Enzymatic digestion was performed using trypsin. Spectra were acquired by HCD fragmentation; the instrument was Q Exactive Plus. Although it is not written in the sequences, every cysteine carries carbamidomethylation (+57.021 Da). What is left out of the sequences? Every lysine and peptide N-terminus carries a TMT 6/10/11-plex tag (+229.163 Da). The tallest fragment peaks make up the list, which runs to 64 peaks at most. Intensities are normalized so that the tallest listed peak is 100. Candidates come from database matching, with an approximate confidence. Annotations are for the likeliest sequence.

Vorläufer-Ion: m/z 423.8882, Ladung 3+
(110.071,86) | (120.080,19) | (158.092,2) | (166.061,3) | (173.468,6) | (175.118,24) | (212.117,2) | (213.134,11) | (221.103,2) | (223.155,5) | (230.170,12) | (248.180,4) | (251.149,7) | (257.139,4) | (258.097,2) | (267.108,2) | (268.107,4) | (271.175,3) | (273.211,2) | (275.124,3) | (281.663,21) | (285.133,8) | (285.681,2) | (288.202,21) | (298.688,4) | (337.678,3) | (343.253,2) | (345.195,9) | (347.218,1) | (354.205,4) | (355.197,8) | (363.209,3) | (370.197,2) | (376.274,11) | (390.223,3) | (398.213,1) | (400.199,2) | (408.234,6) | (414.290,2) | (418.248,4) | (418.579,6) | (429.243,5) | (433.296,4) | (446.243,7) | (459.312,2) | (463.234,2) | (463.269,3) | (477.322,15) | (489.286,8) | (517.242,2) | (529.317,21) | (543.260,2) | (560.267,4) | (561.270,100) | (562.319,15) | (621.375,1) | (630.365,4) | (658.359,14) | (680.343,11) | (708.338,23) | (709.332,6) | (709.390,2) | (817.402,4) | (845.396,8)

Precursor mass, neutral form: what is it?
1268.643 Da, where the mass equals 3 times (m/z − 1.00728).

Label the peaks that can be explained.
y1+ = 175.118 | y2+ = 288.202 | y3++ = 213.134 | y4+ = 562.319 | y4++ = 281.663 | y5+ = 709.390 | y5++ = 355.197 | y7++ = 463.234 | b1+ = 345.195 | b2+ = 446.243 | b3+ = 561.270 | b4+ = 708.338 | b5+ = 845.396 | y1-NH3+ = 158.092 | y2-NH3+ = 271.175 | y3-NH3+ = 408.234 | b3-H2O+ = 543.260 | a2+ = 418.248 | a4+ = 680.343 | a5+ = 817.402 | internal-HL-CO = 223.155 | internal-HL = 251.149 | internal-FH-CO = 257.139 | internal-HH = 275.124 | internal-FH = 285.133 | imm H = 110.071 | imm F = 120.080 | tag ion = 230.170

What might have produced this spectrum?
DTDFHHLR
Confidence: 99%
Runners-up: none in contention

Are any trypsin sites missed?
None were missed.

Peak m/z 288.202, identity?
The identity of the m/z 288.202 peak is y2+: the last 2 residues (LR), charge 1+.